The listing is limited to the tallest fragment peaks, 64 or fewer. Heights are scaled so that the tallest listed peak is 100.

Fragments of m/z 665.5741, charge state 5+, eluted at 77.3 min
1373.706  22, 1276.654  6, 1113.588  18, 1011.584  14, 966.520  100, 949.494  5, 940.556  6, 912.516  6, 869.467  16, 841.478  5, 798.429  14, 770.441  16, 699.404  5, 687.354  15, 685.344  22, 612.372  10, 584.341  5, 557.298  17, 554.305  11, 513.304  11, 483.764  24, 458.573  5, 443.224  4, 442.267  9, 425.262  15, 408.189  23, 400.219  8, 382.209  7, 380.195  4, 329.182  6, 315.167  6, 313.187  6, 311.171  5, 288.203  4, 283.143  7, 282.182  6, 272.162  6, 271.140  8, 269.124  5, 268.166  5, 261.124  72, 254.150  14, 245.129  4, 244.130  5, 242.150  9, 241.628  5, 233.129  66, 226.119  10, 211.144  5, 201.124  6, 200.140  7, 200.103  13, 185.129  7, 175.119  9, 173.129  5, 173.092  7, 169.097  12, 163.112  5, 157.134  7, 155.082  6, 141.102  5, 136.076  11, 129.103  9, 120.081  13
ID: AKELAVSALGAIATAAQASLLPYFPAIMEHLR, probability 99%
Modified residues: none
Matched intensity: 91%
Bond coverage: 19 of 31
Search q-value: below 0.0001
Source protein: Importin-4 (IPO4, Q8TEX9)
Location: 496-527
Observed mass: 3322.834 Da
Residues whose order the peaks leave open: A1-K2, L9-A11, I12-L21
Annotated peaks: Imm-F at 120.081 | Imm-Y at 136.076 | internal-PA-CO at 141.102 | internal-AT-H2O at 155.082 | internal-LA-CO at 157.134 | internal-PA at 169.097 | internal-AT at 173.092 | internal-SL-CO at 173.129 | y1 at 175.119 | internal-LA at 185.129 | internal-AQ at 200.103 | b2 at 200.140 | internal-SL at 201.124 | internal-LP at 211.144 | internal-ATA-H2O at 226.119 | internal-PY-CO at 233.129 | internal-ALG at 242.150 | internal-ATA at 244.130 | internal-FP at 245.129 | internal-SAL-H2O at 254.150 | internal-PY at 261.124 | internal-AAQ at 271.140 | internal-SAL at 272.162 | internal-PAI at 282.182 | y2 at 288.203 | b3-H2O at 311.171 | internal-ALGA at 313.187 | internal-ATAA at 315.167 | b3 at 329.182 | internal-EHL at 380.195 | internal-QASL at 400.219 | internal-PYF at 408.189 | y3 at 425.262 | b4 at 442.267 | y11^3+ at 458.573 | y8^2+ at 483.764 | b5 at 513.304 | y4 at 554.305 | y9^2+ at 557.298 | b6 at 612.372 | y5 at 685.344 | y11^2+ at 687.354 | b7 at 699.404 | b8 at 770.441 | y6 at 798.429 | y7 at 869.467 | y8-NH3 at 949.494 | y8 at 966.520 | b11 at 1011.584 | y9 at 1113.588 | y10 at 1276.654 | y11 at 1373.706

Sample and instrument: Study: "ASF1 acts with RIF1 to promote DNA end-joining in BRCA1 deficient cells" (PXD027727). Organism(s): Homo sapiens. Sample details: strain: HEK293T; material: cells; genotype: overexpression of SFB-tagged ASF1A; treatment: bait: SFB-ASF1A; extract: tandem affinity purification. Enzymatic digestion was performed using trypsin. Mass spectrometer Q Exactive HF, fragmentation HCD.